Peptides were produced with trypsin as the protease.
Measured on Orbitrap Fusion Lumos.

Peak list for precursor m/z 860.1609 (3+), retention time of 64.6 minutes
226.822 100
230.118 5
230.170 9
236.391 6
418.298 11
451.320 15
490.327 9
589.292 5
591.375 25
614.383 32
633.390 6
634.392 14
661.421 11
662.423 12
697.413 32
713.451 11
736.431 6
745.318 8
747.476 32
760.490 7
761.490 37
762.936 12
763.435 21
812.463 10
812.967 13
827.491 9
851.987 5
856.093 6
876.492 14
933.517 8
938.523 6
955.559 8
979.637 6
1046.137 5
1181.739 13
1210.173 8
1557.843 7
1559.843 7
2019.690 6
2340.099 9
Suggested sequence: (+304.21)-K(+304.21)IETTPDMVQNVYK(+304.21)
Confidence: very strong
Mods: a TMTpro tag on the N-terminus, a TMTpro tag on K1 and a TMTpro tag on K14
Molecular formula: C97[13C]21H195N21[15N]6O33S
Theoretical neutral mass: 2577.4658 Da
Bond coverage: 9 of 13
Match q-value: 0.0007
Protein match: Aconitate hydratase A (leuC, Q6MJJ3)
Location: 4-17
Neutral mass: 2577.461 Da
Order taken from the database: K1-E3, P6-D7
Marked peaks: {"697.413": "b7 2+", "614.383": "y2", "591.375": "b5 2+", "763.435": "b8 2+ 13C", "451.320": "y1", "876.492": "b10 2+", "812.967": "b9 2+ 13C", "1181.739": "b5", "762.936": "b8 2+", "713.451": "y3", "812.463": "b9 2+", "490.327": "b3 2+", "827.491": "y4", "933.517": "b11 2+", "955.559": "y5", "979.637": "b3", "938.523": "y5-NH3"}